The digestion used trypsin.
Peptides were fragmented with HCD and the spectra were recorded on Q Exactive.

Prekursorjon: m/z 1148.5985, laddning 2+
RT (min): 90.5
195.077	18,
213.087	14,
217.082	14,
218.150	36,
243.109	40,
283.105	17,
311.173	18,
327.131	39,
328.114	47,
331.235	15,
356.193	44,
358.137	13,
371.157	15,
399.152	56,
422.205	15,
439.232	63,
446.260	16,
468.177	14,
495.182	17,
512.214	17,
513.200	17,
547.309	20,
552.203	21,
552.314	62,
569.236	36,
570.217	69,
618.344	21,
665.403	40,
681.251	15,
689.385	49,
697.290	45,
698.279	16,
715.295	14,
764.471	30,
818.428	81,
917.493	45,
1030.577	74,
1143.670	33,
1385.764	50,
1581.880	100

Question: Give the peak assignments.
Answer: 218.15 = y2 +AK, 331.24 = y3 +I, 446.26 = y4 +D, 547.31 = y5 +T, 618.34 = y6 +A, 689.39 = y7 +A, 818.43 = y8 +E, 917.49 = y9 +V, 1030.58 = y10 +L, 1143.67 = y11 +I, 1385.76 = y13 +NQ, 1581.88 = y15 +PV, 715.30 = b7, 213.09 = b2-NH3, 327.13 = b3-H2O, 328.11 = b3-NH3, 399.15 = b4-NH3, 512.21 = b5-H2O, 513.20 = b5-NH3, 569.24 = b6-H2O, 570.22 = b6-NH3, 697.29 = b7-H2O, 698.28 = b7-NH3, 217.08 = int. TD, 243.11 = int. NQ, 311.17 = int. PVN, 356.19 = int. NQI, 358.14 = int. DANG, 439.23 = int. QPVN, 552.31 = int. PVNQI, 665.40 = int. PVNQIL

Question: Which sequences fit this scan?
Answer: QTDANGQPVNQILVEAATDIAK, 99%

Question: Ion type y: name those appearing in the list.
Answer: y2, y3, y4, y5, y6, y7, y8, y9, y10, y11, y13 and y15.

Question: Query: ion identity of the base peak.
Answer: The ion y15 accounts for m/z 1581.880: the last 15 residues (PVNQILVEAATDIAK), charge 1+.

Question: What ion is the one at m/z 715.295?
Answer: For m/z 715.295, the assignment is b7: the first 7 residues (QTDANGQ), charge 1+.